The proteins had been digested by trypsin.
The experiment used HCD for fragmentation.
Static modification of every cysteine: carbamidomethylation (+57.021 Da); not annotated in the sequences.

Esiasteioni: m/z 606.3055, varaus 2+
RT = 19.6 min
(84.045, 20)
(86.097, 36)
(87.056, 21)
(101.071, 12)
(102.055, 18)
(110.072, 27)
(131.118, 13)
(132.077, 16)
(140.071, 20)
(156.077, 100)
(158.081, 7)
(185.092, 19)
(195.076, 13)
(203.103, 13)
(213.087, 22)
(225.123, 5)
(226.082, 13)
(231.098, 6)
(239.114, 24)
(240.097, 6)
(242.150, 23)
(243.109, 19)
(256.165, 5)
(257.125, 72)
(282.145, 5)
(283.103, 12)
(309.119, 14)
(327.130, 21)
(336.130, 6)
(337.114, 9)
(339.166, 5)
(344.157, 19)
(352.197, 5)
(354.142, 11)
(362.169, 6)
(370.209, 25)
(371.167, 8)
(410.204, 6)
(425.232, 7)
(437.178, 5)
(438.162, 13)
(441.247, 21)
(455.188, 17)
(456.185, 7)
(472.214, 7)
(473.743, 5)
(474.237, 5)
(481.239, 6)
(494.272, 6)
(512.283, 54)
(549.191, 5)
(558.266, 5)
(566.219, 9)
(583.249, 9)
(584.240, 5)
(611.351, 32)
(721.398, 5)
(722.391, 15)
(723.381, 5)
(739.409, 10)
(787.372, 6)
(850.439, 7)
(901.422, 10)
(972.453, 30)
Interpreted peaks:
y1: 156.077
y2: 257.125
y3: 370.209
y4: 441.247
y5: 512.283
y6: 611.351
y7: 739.409
b2: 231.098
y2-H2O: 239.114
y3-H2O: 352.197
y5-H2O: 494.272
y7-H2O: 721.398
y7-NH3: 722.391
y8-NH3: 850.439
y8-H2O++: 425.232
b2-H2O: 213.087
b3-H2O: 327.130
b4-H2O: 455.188
b5-H2O: 583.249
a1: 102.055
a2: 203.103
VAA internal: 242.150
NQ internal: 243.109
AAL internal: 256.165
TNQ internal: 344.157
NQQ internal: 371.167
TNQQ internal: 472.214
Imm-E-H2O: 84.045
Imm-L/I: 86.097
Imm-N: 87.056
Imm-Q: 101.071
Imm-H: 110.072
Top candidate: ETNQQVAALTH
Confidence: 99%
Modifications: none; Molecular formula: C50H82N16O19; Cleavages seen: 8 of 10; Neutral mass: 1210.596 Da; Cleavage: one end was not made by the enzyme; Residues the ladder does not order: E1-T2, N3-Q4